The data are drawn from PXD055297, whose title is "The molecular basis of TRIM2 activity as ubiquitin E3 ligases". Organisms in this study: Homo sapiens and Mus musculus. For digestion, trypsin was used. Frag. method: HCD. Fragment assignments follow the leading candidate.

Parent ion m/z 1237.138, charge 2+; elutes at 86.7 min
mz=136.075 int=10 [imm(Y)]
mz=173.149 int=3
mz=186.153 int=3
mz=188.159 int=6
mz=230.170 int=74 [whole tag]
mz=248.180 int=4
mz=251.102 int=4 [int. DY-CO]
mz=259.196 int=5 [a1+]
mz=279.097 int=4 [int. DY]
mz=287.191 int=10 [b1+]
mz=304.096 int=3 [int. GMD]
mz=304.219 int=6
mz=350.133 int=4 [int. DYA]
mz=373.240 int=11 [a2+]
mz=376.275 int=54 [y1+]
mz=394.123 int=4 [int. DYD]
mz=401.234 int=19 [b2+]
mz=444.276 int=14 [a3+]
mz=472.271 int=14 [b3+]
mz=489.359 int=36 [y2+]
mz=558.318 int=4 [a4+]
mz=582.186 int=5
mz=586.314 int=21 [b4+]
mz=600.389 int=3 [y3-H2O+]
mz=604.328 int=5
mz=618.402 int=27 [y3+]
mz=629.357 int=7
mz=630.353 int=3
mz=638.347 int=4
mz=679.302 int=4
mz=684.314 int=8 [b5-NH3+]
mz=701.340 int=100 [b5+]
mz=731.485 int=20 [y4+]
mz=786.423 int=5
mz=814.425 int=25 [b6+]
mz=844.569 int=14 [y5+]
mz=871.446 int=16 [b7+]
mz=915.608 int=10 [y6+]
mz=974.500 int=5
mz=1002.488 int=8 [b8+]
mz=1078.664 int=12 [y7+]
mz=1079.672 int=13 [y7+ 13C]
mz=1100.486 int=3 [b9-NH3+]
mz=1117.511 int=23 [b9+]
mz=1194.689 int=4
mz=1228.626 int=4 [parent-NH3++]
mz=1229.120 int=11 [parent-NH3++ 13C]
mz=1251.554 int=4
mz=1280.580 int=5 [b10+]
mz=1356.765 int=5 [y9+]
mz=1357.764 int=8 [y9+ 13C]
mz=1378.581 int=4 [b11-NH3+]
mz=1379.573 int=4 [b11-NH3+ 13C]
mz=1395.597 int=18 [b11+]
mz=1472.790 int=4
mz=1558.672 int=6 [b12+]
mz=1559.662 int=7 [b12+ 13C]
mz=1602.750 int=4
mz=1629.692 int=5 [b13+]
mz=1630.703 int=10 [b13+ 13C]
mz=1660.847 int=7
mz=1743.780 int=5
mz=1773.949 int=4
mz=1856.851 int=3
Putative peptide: (+229.16)-GNANDIGMDYDYALLELK(+229.16), confident, 99%
PTMs: a TMT 6/10/11-plex tag on the N-terminus and a TMT 6/10/11-plex tag on K18 | Calculated monoisotopic mass: 2472.2612 Da | Matched intensity: 87% | Cleavages seen: 17 of 17 | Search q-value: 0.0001 | Neutral mass: 2472.261 Da